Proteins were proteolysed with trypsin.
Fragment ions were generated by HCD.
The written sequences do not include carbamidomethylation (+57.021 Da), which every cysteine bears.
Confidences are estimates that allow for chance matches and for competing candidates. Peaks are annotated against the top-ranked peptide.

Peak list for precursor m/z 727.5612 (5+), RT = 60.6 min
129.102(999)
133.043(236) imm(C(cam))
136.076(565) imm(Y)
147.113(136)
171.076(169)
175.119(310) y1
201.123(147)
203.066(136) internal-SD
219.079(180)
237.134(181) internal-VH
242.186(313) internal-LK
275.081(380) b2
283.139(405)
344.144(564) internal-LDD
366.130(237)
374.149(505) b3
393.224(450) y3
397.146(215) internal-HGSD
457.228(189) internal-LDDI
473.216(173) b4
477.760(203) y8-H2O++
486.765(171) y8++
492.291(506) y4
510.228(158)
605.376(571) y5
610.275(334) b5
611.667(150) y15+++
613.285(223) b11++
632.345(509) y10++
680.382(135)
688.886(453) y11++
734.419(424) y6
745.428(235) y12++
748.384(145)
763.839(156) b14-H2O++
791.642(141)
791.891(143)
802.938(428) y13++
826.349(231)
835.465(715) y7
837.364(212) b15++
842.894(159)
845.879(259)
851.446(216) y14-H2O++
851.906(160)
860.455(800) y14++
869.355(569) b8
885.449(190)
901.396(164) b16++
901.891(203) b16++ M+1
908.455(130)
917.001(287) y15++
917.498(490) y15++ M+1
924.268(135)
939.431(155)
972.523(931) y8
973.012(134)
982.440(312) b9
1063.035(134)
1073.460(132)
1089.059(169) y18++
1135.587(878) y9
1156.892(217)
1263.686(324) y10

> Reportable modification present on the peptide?
Yes. Modification entry: carbamylation on the N-terminus.

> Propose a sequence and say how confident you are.
(+43.01)-ACVVHGSDLKDMTSEQLDDILKYHTEIVFAR
Posterior probability: 99%